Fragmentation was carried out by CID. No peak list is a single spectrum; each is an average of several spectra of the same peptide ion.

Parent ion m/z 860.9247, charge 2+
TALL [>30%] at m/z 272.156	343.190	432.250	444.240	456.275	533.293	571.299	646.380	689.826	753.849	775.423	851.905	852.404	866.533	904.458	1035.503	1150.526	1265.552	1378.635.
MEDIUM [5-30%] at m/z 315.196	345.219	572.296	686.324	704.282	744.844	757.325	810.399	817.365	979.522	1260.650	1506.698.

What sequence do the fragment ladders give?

The precursor ion (m/z 860.9247, charge 2+) has a neutral mass of 1719.835 Da.

y series read C-terminus first; origin at water plus a proton (19.018):
y 345.219: +326.201 = an open gap
y 432.250: +87.031 = S
y 533.293: +101.043 = T
y 646.380: +113.087 = L/I
y 775.423: +129.043 = E
y 904.458: +129.035 = E
y 1035.503: +131.045 = M
y 1150.526: +115.023 = D
y 1265.552: +115.026 = D
y 1378.635: +113.083 = L/I
y 1506.698: +128.063 = maybe Q, or A + G; order not shown
From: last y ion; to: whole peptide (MH+); difference: 214.14 = maybe L/I + T; order not shown

b series | from N-terminus | start H+ (1.007):
b 272.156: +271.149 = an open gap
b 343.190: +71.034 = A
b 456.275: +113.085 = L/I
b 571.299: +115.024 = D
b 686.324: +115.025 = D
b 817.365: +131.041 = M

The complement of y 1506.698 lies 57.00 from b 272.156: G

These singly charged ions give only part of the sequence: {214.14}GALDDMEELTS{326.201}. L stands for leucine or isoleucine, which have the same mass.

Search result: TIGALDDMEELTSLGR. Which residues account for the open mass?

TI weighs 214.132, for the gap of 214.14.
LGR weighs 326.207, for the gap of 326.201.
Its calculated mass is 1719.835 Da, and the precursor gives 1719.835.

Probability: 99%
Fragment ions: 345.219 y3 | 432.250 y4 | 533.293 y5 | 646.380 y6 | 775.423 y7 | 904.458 y8 | 1035.503 y9 | 1150.526 y10 | 1265.552 y11 | 1378.635 y12 | 689.826 y12++ | 1506.698 y14 | 753.849 y14++ | 810.399 y15++ | 272.156 b3 | 343.190 b4 | 456.275 b5 | 571.299 b6 | 686.324 b7 | 817.365 b8 | 744.844 y14-H2O++ | 315.196 a4 | 851.905 prec-H2O++ | 852.404 prec-NH3++ | 572.296 b6 isotope